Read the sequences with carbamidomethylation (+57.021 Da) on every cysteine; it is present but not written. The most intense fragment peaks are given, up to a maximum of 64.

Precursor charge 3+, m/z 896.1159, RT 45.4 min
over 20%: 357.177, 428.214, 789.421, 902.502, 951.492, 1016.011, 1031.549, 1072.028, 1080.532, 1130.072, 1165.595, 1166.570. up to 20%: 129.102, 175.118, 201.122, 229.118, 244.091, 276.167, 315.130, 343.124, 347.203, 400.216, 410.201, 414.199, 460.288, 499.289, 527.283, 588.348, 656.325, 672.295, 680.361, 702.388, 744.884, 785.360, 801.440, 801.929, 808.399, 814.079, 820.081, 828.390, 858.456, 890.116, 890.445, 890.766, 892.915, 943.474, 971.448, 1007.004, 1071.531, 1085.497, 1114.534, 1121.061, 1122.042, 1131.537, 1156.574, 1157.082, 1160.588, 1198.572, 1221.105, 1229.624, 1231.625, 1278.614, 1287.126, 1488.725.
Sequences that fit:
* IDQAVEEWNIEKAEELSNQLATR: 0.99
Modified residues: none; Formula: C115H184N32O42; Calculated mass: 2685.3246 Da; Share of listed intensity explained: 87%; Backbone bonds with an ion: 22 of 22; Neutral mass: 2685.326 Da
Fragment ions: 1080.532 [y18++]; 1130.072 [y19++]; 1165.595 [y20++]; 789.421 [y7]; 428.214 [b4]; 357.177 [b3]; 951.492 [y16++]; 1016.011 [y17++]; 902.502 [y8]; 1031.549 [y9]; 1072.028 [y18-NH3++]; 702.388 [y6]; 1287.126 [y22++]; 1231.625 [y11]; 527.283 [b5]; 229.118 [b2]; 347.203 [y3]; 414.199 [int DQAV]; 858.456 [y15++]; 315.130 [int DQA]; 1160.588 [y10]; 1229.624 [y21++]; 1071.531 [y18-H2O++]; 460.288 [y4]; 744.884 [y13++]; 1221.105 [y21-NH3++]; 276.167 [y2]; 1157.082 [y20-NH3++]; 680.361 [y12++]; 892.915 [b15++]; 890.445 [parent-NH3+++]; 1007.004 [y17-H2O++]; 499.289 [a5]; 656.325 [b6]; 828.390 [b14++]; 588.348 [y5]; 785.360 [b7]; 175.118 [y1]; 201.122 [a2]; 1198.572 [b10]; 244.091 [int DQ]; 400.216 [a4]; 1121.061 [y19-H2O++]; 1156.574 [y20-H2O++]; 1278.614 [y22-NH3++]; 1085.497 [b9]; 820.081 [y21+++]; 971.448 [b8]; 410.201 [b4-H2O]; 890.116 [parent-H2O+++]

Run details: Recorded for this sample: run type: standard. Fragmentation type: HCD. Source: synthetic peptides.